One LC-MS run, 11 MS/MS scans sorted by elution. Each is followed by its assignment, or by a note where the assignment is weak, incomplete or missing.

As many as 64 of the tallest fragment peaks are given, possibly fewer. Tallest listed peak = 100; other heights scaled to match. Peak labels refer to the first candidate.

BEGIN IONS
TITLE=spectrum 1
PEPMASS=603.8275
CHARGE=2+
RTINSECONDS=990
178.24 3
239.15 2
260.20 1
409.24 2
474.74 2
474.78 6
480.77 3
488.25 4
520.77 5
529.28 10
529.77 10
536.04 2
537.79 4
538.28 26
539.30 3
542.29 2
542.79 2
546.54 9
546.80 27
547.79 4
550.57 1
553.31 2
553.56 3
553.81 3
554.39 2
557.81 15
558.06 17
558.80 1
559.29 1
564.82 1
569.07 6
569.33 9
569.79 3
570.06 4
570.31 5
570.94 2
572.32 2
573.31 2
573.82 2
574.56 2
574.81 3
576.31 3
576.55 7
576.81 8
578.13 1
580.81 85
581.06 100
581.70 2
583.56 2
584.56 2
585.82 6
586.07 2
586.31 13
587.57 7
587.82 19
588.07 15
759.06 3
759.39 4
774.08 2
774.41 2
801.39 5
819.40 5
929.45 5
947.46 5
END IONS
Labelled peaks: 260.20: y2 | 474.78: y7++ | 539.30: y8++ | 819.40: b6 | 947.46: b7 | 538.28: b8++ | 801.39: b6-H2O | 929.45: b7-H2O | 529.28: b8-H2O++ | 529.77: b8-H2O++ isotope
Proposed peptide: EEFREKQKL 90%
Modifications: none; Precursor mass error: +0.0 ppm

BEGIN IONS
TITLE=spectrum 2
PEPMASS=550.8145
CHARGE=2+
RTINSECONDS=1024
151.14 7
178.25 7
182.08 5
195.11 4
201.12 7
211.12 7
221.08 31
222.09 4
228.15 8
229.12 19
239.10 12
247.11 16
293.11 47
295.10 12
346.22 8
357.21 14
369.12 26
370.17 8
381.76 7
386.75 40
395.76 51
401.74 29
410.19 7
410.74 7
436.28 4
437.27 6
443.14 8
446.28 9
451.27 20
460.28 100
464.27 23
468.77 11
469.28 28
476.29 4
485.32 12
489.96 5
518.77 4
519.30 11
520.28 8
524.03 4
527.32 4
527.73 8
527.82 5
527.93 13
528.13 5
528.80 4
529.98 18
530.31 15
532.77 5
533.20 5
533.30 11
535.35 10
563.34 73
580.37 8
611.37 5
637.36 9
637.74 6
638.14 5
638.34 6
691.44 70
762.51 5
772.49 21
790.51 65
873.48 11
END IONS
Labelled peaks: 182.08: y1 | 410.19: y3 | 637.36: y5 | 873.48: y7 | 228.15: b2 | 464.27: b4 | 563.34: b5 | 691.44: b6 | 346.22: b6++ | 790.51: b7 | 395.76: b7++ | 460.28: b8++ | 293.11: y2-H2O | 520.28: y4-H2O | 211.12: b2-NH3 | 772.49: b7-H2O | 386.75: b7-H2O++ | 451.27: b8-H2O++ | 436.28: a4 | 535.35: a5 | 762.51: a7 | 201.12: internal VE-CO | 229.12: internal VE | 357.21: internal KVE
Proposed peptide: ARHVVKVEY 99%
Modifications: none; Precursor mass error: +0.6 ppm

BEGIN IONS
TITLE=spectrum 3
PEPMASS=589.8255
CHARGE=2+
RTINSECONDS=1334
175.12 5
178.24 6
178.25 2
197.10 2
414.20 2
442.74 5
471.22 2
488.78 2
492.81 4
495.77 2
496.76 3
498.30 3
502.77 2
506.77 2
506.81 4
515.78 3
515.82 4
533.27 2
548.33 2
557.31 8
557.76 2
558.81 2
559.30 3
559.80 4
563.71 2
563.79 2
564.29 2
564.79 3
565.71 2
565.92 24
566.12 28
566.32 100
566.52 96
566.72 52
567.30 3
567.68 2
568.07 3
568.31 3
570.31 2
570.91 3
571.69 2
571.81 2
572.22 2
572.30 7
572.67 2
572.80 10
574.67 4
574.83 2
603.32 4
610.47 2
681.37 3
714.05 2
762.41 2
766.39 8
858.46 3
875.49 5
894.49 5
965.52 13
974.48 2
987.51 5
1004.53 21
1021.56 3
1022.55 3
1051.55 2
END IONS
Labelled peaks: 175.12: y1 | 603.32: y4 | 766.39: y5 | 894.49: y6 | 965.52: y7 | 762.41: b6 | 875.49: b7 | 1004.53: b8 | 502.77: b8++ | 197.10: b2-NH3 | 559.30: b5-NH3 | 858.46: b7-NH3 | 987.51: b8-NH3
Proposed peptide: GRAKYWLER 99%
Modifications: none; Precursor mass error: +0.7 ppm

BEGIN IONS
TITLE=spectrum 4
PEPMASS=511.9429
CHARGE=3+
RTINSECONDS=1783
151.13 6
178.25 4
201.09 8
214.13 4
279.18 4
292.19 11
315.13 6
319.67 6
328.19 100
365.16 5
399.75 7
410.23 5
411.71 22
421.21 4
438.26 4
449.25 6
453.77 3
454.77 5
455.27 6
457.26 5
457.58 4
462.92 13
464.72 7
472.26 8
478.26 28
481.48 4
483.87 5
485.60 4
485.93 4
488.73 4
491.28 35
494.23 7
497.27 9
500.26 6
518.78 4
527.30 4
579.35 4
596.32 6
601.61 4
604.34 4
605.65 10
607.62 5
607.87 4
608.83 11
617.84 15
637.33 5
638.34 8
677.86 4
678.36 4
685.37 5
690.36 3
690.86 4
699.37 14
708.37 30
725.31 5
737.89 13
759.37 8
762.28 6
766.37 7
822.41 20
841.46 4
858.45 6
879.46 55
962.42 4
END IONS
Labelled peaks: 637.33: y5 | 766.37: y6 | 879.46: y7 | 214.13: b3++ | 328.19: b5++ | 449.25: b7++ | 527.30: b8++ | 410.23: b3-NH3 | 638.34: b5-NH3 | 319.67: b5-NH3++ | 518.78: b8-NH3++ | 617.84: b10-NH3++ | 699.37: b11-NH3++
Proposed peptide: RRNLDIERPTYT 90%
Modifications: none; Precursor mass error: +0.6 ppm

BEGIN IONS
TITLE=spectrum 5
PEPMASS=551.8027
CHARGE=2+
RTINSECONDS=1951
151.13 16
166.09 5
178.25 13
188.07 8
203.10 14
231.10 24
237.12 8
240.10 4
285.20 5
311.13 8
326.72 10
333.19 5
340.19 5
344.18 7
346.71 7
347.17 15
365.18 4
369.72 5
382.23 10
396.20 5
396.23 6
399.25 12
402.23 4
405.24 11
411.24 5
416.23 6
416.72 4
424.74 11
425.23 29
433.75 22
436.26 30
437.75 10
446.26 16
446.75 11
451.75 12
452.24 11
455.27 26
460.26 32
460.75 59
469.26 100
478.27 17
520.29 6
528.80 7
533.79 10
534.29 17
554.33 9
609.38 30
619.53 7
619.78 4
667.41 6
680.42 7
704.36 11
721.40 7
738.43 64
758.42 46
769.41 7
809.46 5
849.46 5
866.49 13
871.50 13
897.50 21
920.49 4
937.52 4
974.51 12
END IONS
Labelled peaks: 166.09: y1 | 237.12: y2 | 365.18: y3 | 704.36: y6 | 974.51: y8 | 285.20: b2 | 399.25: b3 | 609.38: b5 | 738.43: b6 | 369.72: b6++ | 866.49: b7 | 433.75: b7++ | 937.52: b8 | 469.26: b8++ | 347.17: y3-H2O | 721.40: b6-NH3 | 849.46: b7-NH3 | 424.74: b7-H2O++ | 425.23: b7-NH3++ | 920.49: b8-NH3 | 460.26: b8-H2O++ | 460.75: b8-NH3++ | 340.19: internal PLE
Proposed peptide: KRNPLEQAF 99%
Modifications: none; Precursor mass error: -2.0 ppm

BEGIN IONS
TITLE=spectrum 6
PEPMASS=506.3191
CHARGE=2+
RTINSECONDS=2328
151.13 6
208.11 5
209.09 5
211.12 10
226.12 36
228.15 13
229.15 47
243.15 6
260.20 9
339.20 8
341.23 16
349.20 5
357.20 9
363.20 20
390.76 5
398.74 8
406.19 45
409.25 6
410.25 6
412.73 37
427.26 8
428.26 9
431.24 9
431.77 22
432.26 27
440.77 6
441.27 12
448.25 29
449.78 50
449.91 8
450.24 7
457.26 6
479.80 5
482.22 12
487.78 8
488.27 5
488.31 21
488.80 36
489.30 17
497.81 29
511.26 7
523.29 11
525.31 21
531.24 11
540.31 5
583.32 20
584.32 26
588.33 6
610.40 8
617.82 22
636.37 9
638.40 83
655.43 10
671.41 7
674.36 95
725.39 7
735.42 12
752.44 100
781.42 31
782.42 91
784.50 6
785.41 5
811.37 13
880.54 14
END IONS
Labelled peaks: 260.20: y2 | 671.41: y6 | 784.50: y7 | 228.15: b2 | 341.23: b3 | 525.31: b5 | 638.40: b6 | 752.44: b7 | 880.54: b8 | 440.77: b8++ | 211.12: b2-NH3 | 735.42: b7-NH3 | 431.77: b8-H2O++ | 432.26: b8-NH3++ | 610.40: a6 | 497.81: precursor-NH3++ | 540.31: internal PSLNK
Proposed peptide: ARLPSLNKL 99%
Modifications: none; Precursor mass error: -0.0 ppm

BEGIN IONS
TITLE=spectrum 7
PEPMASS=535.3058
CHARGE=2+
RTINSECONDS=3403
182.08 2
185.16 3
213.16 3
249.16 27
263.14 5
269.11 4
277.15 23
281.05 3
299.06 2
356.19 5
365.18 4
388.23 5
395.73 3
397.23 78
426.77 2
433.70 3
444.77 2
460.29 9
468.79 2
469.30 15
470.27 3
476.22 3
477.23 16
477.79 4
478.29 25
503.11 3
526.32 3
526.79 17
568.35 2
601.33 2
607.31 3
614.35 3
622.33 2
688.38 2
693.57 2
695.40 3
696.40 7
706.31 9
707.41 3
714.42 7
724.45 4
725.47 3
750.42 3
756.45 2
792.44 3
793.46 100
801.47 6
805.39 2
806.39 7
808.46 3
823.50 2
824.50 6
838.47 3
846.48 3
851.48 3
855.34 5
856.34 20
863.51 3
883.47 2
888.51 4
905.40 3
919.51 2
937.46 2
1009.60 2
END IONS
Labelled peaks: 356.19: y3 | 568.35: y5 | 696.40: y6 | 793.46: y7 | 397.23: y7++ | 277.15: b2 | 601.33: b5 | 714.42: b6 | 851.48: b7 | 388.23: y7-H2O++ | 249.16: a2 | 526.79: precursor-NH3++ | 185.16: internal VL-CO | 213.16: internal VL
Proposed peptide: IYPQVLHSL 99%
Modifications: none; Precursor mass error: +0.2 ppm

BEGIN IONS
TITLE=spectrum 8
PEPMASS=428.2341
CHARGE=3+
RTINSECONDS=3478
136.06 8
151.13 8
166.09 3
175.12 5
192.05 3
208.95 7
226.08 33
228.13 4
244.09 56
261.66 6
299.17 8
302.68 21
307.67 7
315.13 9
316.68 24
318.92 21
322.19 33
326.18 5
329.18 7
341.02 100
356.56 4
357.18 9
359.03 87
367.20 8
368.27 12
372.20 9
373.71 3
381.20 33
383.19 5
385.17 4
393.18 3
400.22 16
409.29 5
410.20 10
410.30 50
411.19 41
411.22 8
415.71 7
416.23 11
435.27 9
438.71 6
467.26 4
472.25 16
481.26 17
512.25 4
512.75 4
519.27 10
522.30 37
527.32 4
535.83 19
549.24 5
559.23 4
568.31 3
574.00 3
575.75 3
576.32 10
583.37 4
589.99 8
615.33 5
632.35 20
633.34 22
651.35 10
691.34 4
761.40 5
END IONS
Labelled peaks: 175.12: y1 | 322.19: y2 | 435.27: y3 | 522.30: y4 | 261.66: y4++ | 651.35: y5 | 326.18: y5++ | 519.27: b5 | 632.35: b6 | 316.68: b6++ | 761.40: b7 | 381.20: b7++ | 481.26: b9++ | 633.34: y5-H2O | 373.71: y6-H2O++ | 615.33: b6-NH3 | 307.67: b6-H2O++ | 372.20: b7-H2O++ | 415.71: b8-H2O++ | 472.25: b9-H2O++
Proposed peptide: GRFTGLESIFR 99%
Modifications: none; Precursor mass error: -1.9 ppm

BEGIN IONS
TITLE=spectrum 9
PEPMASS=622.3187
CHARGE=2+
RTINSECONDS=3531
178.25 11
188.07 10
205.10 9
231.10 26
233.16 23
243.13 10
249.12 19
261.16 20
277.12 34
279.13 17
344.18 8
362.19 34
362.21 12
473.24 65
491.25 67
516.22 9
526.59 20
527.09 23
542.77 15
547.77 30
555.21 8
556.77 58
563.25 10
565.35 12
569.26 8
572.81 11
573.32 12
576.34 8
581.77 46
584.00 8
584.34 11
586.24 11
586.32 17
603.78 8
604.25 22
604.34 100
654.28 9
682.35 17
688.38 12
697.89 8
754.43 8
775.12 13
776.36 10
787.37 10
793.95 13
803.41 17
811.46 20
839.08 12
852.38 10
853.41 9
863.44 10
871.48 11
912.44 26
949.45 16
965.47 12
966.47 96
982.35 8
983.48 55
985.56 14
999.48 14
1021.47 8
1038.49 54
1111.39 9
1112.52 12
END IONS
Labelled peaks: 682.35: y6 | 912.44: y8 | 983.48: y9 | 261.16: b2 | 556.77: b10++ | 243.13: y2-NH3 | 965.47: y9-H2O | 966.47: b9-H2O | 547.77: b10-H2O++ | 233.16: a2
Proposed peptide: FLATEGDHLQL 90%
Modifications: none; Precursor mass error: -1.3 ppm

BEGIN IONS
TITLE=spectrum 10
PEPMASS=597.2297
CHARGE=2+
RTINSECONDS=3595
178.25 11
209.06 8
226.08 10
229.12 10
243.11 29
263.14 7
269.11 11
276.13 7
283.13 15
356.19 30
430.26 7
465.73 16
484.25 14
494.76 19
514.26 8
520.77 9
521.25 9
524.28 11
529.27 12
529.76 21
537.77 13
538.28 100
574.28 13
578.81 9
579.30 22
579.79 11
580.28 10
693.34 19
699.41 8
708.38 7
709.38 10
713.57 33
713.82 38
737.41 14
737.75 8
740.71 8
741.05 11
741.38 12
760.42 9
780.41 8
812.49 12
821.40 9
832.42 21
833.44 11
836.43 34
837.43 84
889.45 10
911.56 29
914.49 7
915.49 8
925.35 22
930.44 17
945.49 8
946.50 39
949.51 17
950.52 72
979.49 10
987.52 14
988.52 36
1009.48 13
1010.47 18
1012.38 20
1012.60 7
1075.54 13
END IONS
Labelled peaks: 269.11: y2 | 925.35: b8 | 1012.38: b9
Proposed peptide: CTEM[+15.9949]CVEISY 60%
Apparently also in the isolation window: NQIGAKFWEV [z=2] - 243.11: b2 | 356.19: b3 | 484.25: b5 | 836.43: y7 | 945.49: b8 | 949.51: y8

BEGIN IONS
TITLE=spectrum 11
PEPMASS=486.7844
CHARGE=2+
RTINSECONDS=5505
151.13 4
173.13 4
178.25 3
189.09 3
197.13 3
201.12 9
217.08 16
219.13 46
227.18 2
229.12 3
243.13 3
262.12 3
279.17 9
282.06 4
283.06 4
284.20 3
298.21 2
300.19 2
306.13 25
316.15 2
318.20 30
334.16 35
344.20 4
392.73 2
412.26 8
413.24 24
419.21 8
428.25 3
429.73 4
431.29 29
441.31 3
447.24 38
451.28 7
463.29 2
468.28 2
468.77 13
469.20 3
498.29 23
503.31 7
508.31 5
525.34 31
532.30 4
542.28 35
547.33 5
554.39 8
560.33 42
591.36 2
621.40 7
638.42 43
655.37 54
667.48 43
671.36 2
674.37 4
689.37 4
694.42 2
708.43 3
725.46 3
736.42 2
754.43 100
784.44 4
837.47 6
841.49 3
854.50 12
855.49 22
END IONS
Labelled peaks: 219.13: y2 | 318.20: y3 | 431.29: y4 | 560.33: y5 | 689.37: y6 | 284.20: b3 | 413.24: b4 | 542.28: b5 | 655.37: b6 | 754.43: b7 | 855.49: b8 | 201.12: y2-H2O | 300.19: y3-H2O | 671.36: y6-H2O | 784.44: y7-H2O | 736.42: b7-H2O | 837.47: b8-H2O | 227.18: internal LL | 243.13: internal LE
Proposed peptide: GLLEELVTV 99%
Modifications: none; Precursor mass error: +0.3 ppm
Apparently also in the isolation window: ALLNILSEV [z=2] - 298.21: b3 | 334.16: y3 | 412.26: b4 | 447.24: y4 | 525.34: b5 | 638.42: b6 | 674.37: y6 | 725.46: b7 | 854.50: b8

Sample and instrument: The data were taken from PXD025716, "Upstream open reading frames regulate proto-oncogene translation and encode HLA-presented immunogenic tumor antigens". Sample species: Homo sapiens. Sample conditions: material: CD34-enriched hematopoietic progenitor cells from mobilized blood; clinical group: benign (no hematological malignancy); extract: HLA class I peptides (W6/32 immunoaffinity); method: nano-LC-MS/MS, Orbitrap Fusion Lumos, CID, positive. Note that the peptides were measured with no protease digestion. Precursor fragmentation: CID.